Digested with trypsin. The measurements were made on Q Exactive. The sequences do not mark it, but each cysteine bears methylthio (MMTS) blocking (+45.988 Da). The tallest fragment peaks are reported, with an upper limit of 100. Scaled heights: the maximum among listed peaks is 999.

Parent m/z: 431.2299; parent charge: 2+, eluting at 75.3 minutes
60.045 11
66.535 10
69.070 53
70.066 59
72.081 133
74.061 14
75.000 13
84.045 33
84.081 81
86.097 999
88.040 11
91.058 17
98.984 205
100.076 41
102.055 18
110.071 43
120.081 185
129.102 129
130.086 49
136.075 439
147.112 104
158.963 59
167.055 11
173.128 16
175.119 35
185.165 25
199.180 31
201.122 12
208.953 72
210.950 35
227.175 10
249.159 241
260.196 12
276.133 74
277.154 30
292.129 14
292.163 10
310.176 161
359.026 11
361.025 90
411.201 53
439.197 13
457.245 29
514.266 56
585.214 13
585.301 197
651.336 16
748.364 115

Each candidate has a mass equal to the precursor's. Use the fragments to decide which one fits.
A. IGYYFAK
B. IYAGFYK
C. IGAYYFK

Option: B; peptide: IYAGFYK. Matching the b and y ions to the spectrum gives 2 for A, 7 for B and 3 for C.

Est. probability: 99%
Fragment ions:
mz,ion
147.11,y1
310.18,y2
457.25,y3
514.27,y4
585.30,y5
748.36,y6
277.15,b2
129.10,y1-18
130.09,y1-17
292.16,y2-18
249.16,a2
276.13,internal AGF
292.13,internal YAG
439.20,internal YAGF
84.08,K-17 immonium
86.10,L/I immonium
120.08,F immonium
136.08,Y immonium